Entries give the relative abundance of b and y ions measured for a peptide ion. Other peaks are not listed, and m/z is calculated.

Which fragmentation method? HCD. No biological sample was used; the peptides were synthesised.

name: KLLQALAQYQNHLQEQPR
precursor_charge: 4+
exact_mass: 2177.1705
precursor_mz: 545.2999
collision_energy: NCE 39
moz: [657.331, 554.366, 770.416, 272.172, 656.823, 529.273, 907.474, 400.230, 1021.517, 667.450, 175.119, 454.241, 483.329, 511.262, 756.371, 355.270, 738.487, 1149.576, 575.292, 1312.639, 720.853, 866.546, 277.687, 341.177, 334.229, 136.589]
i: [100, 89, 65, 41, 38, 34, 32, 30, 30, 27, 25, 22, 19, 18, 14, 13, 11, 9, 7, 5, 4, 3, 3, 3, 2, 1]
ann: ["y_5", "b_5", "y_6", "y_2", "y_10^2", "y_4", "y_7", "y_3", "y_8", "b_6", "y_1", "y_7^2", "b_4", "y_8^2", "y_12^2", "b_3", "b_7", "y_9", "y_9^2", "y_10", "y_11^2", "b_8", "b_5^2", "y_8^3", "b_6^2", "y_2^2"]

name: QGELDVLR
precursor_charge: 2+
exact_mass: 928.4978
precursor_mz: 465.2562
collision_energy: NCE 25
moz: [502.298, 387.271, 288.203, 615.382, 175.119, 744.425, 801.446, 308.195, 315.130, 186.087, 372.716, 428.214, 543.241, 401.227, 251.653, 642.309, 755.393]
i: [100, 60, 45, 32, 26, 12, 11, 10, 9, 8, 1, 1, 1, 1, 1, 1, 1]
ann: ["y_4", "y_3", "y_2", "y_5", "y_1", "y_6", "y_7", "y_5^2", "b_3", "b_2", "y_6^2", "b_4", "b_5", "y_7^2", "y_4^2", "b_6", "b_7"]

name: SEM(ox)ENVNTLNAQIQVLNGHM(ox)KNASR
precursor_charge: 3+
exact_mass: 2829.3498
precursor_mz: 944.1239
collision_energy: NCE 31
moz: [742.394, 1063.050, 1112.584, 916.442, 364.117, 898.963, 1030.485, 955.505, 217.082, 1143.569, 493.160, 1006.029, 859.420, 706.271, 175.119, 1370.696, 1234.127, 1242.637, 1169.606, 607.203, 447.231]
i: [100, 68, 42, 41, 39, 37, 33, 31, 28, 27, 26, 26, 26, 24, 23, 21, 21, 20, 18, 18, 15]
ann: ["y_13^2", "y_19^2", "y_20^2", "y_8", "b_3", "y_16^2", "y_9", "y_17^2", "b_2", "y_10", "b_4", "y_18^2", "y_7", "b_6", "y_1", "y_12", "y_22^2", "y_11", "y_21^2", "b_5", "y_4"]

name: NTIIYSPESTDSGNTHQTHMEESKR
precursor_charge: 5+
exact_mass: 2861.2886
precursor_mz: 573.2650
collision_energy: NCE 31
moz: [573.272, 724.319, 648.954, 821.374, 586.260, 692.325, 777.858, 878.887, 547.918, 329.182, 619.943, 175.119, 972.927, 779.372, 641.802, 509.243, 216.098, 605.329, 973.940, 518.907, 442.266, 648.331, 519.289]
i: [100, 13, 12, 11, 9, 8, 7, 7, 7, 7, 6, 6, 5, 5, 4, 3, 3, 3, 3, 3, 3, 2, 2]
ann: ["y_9^2", "y_19^3", "y_17^3", "y_14^2", "y_15^3", "y_11^2", "y_13^2", "y_15^2", "y_14^3", "b_3", "y_16^3", "y_1", "y_17^2", "y_6", "y_10^2", "y_8^2", "b_2", "b_5", "b_18^2", "y_13^3", "b_4", "y_5", "y_4"]

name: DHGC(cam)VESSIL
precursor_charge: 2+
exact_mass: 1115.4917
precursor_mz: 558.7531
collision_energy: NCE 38
moz: [569.214, 132.102, 470.145, 253.093, 698.256, 310.115, 245.186, 872.320, 785.288, 349.632, 285.110]
i: [100, 99, 90, 81, 63, 31, 24, 21, 15, 10, 3]
ann: ["b_5", "y_1", "b_4", "b_2", "b_6", "b_3", "y_2", "b_8", "b_7", "b_6^2", "b_5^2"]

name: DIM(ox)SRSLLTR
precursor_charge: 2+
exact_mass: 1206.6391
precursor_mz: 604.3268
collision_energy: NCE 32
moz: [546.813, 175.119, 229.118, 589.367, 416.754, 932.487, 276.167, 1033.535, 819.403, 376.154, 389.251, 502.335, 373.238, 619.287, 490.271, 706.319, 310.147]
i: [100, 63, 19, 19, 14, 11, 11, 10, 9, 6, 6, 5, 5, 3, 3, 3, 2]
ann: ["y_9^2", "y_1", "b_2", "y_5", "y_7^2", "b_8", "y_2", "b_9", "b_7", "b_3", "y_3", "y_4", "y_6^2", "b_5", "y_8^2", "b_6", "b_5^2"]

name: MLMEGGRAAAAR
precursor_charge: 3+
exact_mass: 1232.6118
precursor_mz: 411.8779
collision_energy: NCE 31
moz: [495.251, 551.793, 429.731, 365.209, 175.119, 245.132, 459.267, 317.193, 388.230, 246.156, 775.359, 336.699, 858.454, 376.172, 308.188]
i: [100, 58, 24, 23, 12, 8, 5, 4, 2, 1, 1, 1, 1, 1, 1]
ann: ["y_10^2", "y_11^2", "y_9^2", "y_8^2", "y_1", "b_2", "y_5", "y_3", "y_4", "y_2", "b_7", "y_7^2", "y_9", "b_3", "y_6^2"]

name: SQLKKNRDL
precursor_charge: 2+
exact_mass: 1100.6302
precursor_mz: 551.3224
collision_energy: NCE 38
moz: [216.098, 773.463, 645.368, 886.547, 517.273, 387.235, 443.777, 329.182, 403.230]
i: [100, 85, 81, 56, 30, 14, 7, 6, 4]
ann: ["b_2", "y_6", "y_5", "y_7", "y_4", "y_6^2", "y_7^2", "b_3", "y_3"]

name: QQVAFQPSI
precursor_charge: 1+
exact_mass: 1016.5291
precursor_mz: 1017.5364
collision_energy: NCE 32
moz: [316.187, 257.124, 356.193, 427.230, 574.298, 219.134]
i: [100, 79, 59, 29, 27, 26]
ann: ["y_3", "b_2", "b_3", "b_4", "b_5", "y_2"]

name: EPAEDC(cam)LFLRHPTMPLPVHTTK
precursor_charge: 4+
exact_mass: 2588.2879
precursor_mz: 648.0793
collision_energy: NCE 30
moz: [682.388, 341.698, 486.267, 892.525, 788.405, 585.336, 349.208, 147.113, 721.712, 764.726, 611.337, 243.637, 1023.566, 795.472, 849.392, 248.160, 446.766, 512.286, 783.872, 887.993, 592.331, 227.103]
i: [100, 38, 29, 26, 14, 12, 11, 9, 9, 7, 6, 6, 6, 5, 5, 2, 2, 2, 2, 2, 2, 2]
ann: ["y_6", "y_6^2", "y_4", "y_8", "y_20^3", "y_5", "y_3", "y_1", "y_18^3", "y_19^3", "y_11^2", "y_4^2", "y_9", "y_7", "b_14^2", "y_2", "y_8^2", "y_9^2", "b_13^2", "y_15^2", "y_15^3", "b_2"]

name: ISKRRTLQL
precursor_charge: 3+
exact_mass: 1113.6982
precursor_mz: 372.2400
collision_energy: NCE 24
moz: [492.309, 501.314, 132.102, 428.280, 457.798, 371.738, 201.123]
i: [100, 99, 11, 10, 8, 2, 1]
ann: ["b_8^2", "y_8^2", "y_1", "b_7^2", "y_7^2", "b_6^2", "b_2"]

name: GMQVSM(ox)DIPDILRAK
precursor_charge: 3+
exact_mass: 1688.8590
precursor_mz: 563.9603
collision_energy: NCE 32
moz: [812.499, 406.753, 637.842, 317.128, 687.376, 600.419, 189.069, 715.446, 925.583, 1040.610, 487.335, 594.326, 751.406, 463.295, 1274.677, 416.196, 300.713, 765.291, 520.809, 147.113, 374.251, 1187.645, 218.150]
i: [100, 25, 19, 16, 13, 12, 10, 8, 7, 7, 6, 6, 5, 4, 3, 3, 3, 3, 3, 2, 2, 1, 1]
ann: ["y_7", "y_7^2", "y_11^2", "b_3", "y_12^2", "y_5", "b_2", "y_6", "y_8", "y_9", "y_4", "y_10^2", "y_13^2", "y_8^2", "y_11", "b_4", "y_5^2", "b_7", "y_9^2", "y_1", "y_3", "y_10", "y_2"]

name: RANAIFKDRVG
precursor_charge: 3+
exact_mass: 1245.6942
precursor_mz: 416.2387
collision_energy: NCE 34
moz: [413.226, 721.399, 574.331, 446.236, 342.188, 526.310, 331.209, 361.203, 287.669, 673.378, 228.146, 834.483, 175.108, 510.285, 458.754, 401.240, 207.116, 453.264, 417.745, 171.598, 536.804, 545.804, 1090.600]
i: [100, 51, 40, 33, 31, 26, 20, 7, 4, 3, 2, 2, 1, 1, 1, 1, 1, 1, 1, 1, 1, 1, 1]
ann: ["b_4", "y_6", "y_5", "y_4", "b_3", "b_5", "y_3", "y_6^2", "y_5^2", "b_6", "b_2", "y_7", "y_2", "y_9^2", "b_8^2", "b_7^2", "b_4^2", "y_8^2", "y_7^2", "b_3^2", "b_9^2", "y_10^2", "y_10"]